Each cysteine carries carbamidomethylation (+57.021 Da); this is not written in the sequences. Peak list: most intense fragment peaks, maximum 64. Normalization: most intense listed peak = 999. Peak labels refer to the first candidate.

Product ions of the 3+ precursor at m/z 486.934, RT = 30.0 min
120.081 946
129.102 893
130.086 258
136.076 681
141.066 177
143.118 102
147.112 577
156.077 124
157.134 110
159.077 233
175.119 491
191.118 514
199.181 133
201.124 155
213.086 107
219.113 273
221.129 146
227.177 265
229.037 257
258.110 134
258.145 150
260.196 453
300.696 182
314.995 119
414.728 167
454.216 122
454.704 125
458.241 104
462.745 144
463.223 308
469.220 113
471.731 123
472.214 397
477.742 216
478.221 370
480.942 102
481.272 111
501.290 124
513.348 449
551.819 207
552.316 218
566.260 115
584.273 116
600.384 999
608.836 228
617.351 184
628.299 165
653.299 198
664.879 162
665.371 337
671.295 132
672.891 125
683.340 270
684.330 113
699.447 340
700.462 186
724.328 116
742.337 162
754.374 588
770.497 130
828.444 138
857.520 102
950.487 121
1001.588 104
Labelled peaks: 129.102 [y1-18] | 130.086 [y1-17] | 147.112 [y1] | 258.110 [b2] | 258.145 [int VTG] | 300.696 [y5^2] | 501.290 [y10^2] | 513.348 [y4] | 551.819 [y11^2] | 552.316 [y11^2 iso1] | 584.273 [b6-18] | 600.384 [y5] | 671.295 [b7-18] | 699.447 [y6] | 742.337 [b8-18] | 770.497 [y7] | 857.520 [y8] | 1001.588 [y10]
Candidates: {"QEVTGSSAVSPIRK": 0.99}
Mods: none; Chemical formula: C61H107N19O22; Calculated monoisotopic mass: 1457.7838 Da; Bonds covered: 9 of 13; Source protein: Connector enhancer of kinase suppressor of ras 2 (CNKSR2, Q8WXI2); Position in protein: 747-760; Organism: Homo sapiens; Order taken from the database: Q1-E2, G5-S6, P11-R13

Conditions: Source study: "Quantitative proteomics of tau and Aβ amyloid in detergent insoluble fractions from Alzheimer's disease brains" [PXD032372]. Origin (species): Homo sapiens. Experimental condition: material: frontal cortex; clinical group: Alzheimer's disease. Cleaved with trypsin. Fragmentation by HCD; spectra measured on Orbitrap Eclipse.